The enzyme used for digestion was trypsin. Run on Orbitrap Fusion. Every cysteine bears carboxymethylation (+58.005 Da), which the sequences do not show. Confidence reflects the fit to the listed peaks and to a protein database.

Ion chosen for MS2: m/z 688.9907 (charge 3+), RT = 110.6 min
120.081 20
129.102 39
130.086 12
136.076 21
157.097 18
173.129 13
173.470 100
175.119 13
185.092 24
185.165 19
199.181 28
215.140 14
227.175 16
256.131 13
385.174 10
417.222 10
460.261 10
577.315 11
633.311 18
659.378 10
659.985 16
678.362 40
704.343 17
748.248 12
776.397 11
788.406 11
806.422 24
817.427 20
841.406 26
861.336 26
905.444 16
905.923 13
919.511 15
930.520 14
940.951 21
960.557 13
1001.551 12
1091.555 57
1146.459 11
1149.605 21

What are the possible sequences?
SPAESCDLLGDIQTCIRK - 99%

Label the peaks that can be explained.
577.315 -> y4, 678.362 -> y5, 806.422 -> y6, 919.511 -> y7, 460.261 -> y7^2, 1091.555 -> y9, 940.951 -> y16^2, 659.985 -> y17^3, 185.092 -> b2, 256.131 -> b3, 385.174 -> b4, 748.248 -> b7, 861.336 -> b8, 1146.459 -> b11, 129.102 -> y1-H2O, 130.086 -> y1-NH3, 788.406 -> y6-H2O, 157.097 -> a2